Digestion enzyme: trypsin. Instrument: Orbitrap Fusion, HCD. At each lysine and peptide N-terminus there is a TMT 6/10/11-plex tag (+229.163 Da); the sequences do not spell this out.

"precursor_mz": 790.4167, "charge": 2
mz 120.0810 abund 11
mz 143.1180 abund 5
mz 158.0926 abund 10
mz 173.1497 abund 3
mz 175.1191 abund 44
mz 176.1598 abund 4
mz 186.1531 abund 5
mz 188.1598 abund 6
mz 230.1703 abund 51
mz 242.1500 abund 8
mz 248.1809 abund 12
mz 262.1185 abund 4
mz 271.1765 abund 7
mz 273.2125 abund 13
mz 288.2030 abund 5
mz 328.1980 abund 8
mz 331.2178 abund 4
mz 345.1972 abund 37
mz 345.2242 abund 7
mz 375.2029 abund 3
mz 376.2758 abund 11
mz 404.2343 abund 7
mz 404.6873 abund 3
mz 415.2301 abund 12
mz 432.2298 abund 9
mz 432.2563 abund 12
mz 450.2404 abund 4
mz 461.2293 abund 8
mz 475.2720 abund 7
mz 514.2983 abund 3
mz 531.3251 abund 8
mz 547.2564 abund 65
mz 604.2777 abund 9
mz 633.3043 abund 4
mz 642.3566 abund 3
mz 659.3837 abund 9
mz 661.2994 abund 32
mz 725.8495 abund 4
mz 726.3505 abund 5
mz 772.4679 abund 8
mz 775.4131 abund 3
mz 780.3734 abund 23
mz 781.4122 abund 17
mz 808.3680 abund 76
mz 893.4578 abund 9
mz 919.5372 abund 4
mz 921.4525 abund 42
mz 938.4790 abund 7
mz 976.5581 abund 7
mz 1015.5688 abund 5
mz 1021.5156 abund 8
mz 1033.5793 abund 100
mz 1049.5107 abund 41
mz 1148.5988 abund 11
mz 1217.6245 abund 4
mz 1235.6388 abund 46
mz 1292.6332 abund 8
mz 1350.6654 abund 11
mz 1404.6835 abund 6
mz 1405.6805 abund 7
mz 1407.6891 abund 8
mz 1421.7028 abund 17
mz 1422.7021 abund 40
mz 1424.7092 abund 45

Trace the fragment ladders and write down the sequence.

Precursor at m/z 790.4167 and 2+, hence neutral mass 1578.819 Da.

The y-ion series, read from the C-terminus, with a start of 19.018 (water plus a proton):
y1 175.1191: +156.1013 = R
y2 288.2030: +113.0839 = L/I
y3 345.2242: +57.0212 = G
y4 432.2563: +87.0321 = S
y5 531.3251: +99.0688 = V
y6 659.3837: +128.0586 = Q
y7 772.4679: +113.0842 = L/I
y8 919.5372: +147.0693 = F
y9 976.5581: +57.0209 = G
y10 1033.5793: +57.0212 = G
y12 1235.6388: +202.0595 = a gap that fits A + M, or C + V, or D + S (order open)
Interval from the last y ion to the full peptide (MH+): 344.19 = D with the terminal +229.16

Take a proton (1.007) as the start and read the b series from the N-terminus:
b1 345.1972: +344.1899 = D with the terminal +229.16
b2 432.2298: +87.0326 = S
b3 547.2564: +115.0266 = D
b4 604.2777: +57.0213 = G
b5 661.2994: +57.0217 = G
b6 808.3680: +147.0686 = F
b7 921.4525: +113.0845 = L/I
b8 1049.5107: +128.0582 = Q
b ion 1292.6332: +243.1225 = a gap that fits R + S (order open)
End of the b ladder to MH+ - H2O: 269.18 = a gap that fits L/I + R (order open)

The match is the peptide DSDGGFLQVSGIR. Its calculated mass is 1578.820 Da. The masses do not tell L from I, so that choice is not read from the ladders.

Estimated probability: 0.99
Fragment annotation:
  175.1191 y1
  288.2030 y2
  345.2242 y3
  432.2563 y4
  531.3251 y5
  659.3837 y6
  772.4679 y7
  919.5372 y8
  976.5581 y9
  1033.5793 y10
  1235.6388 y12
  345.1972 b1
  432.2298 b2
  547.2564 b3
  604.2777 b4
  661.2994 b5
  808.3680 b6
  921.4525 b7
  1049.5107 b8
  1292.6332 b11
  158.0926 y1-NH3
  271.1765 y2-NH3
  328.1980 y3-NH3
  415.2301 y4-NH3
  514.2983 y5-NH3
  642.3566 y6-NH3
  1015.5688 y10-H2O
  1217.6245 y12-H2O
  404.2343 a2
  633.3043 a5
  780.3734 a6
  893.4578 a7
  1021.5156 a8
  781.4122 prec-H2O++
  242.1500 int LQ
  262.1185 int GGF
  375.2029 int GGFL
  120.0810 imm(F)
  230.1703 whole tag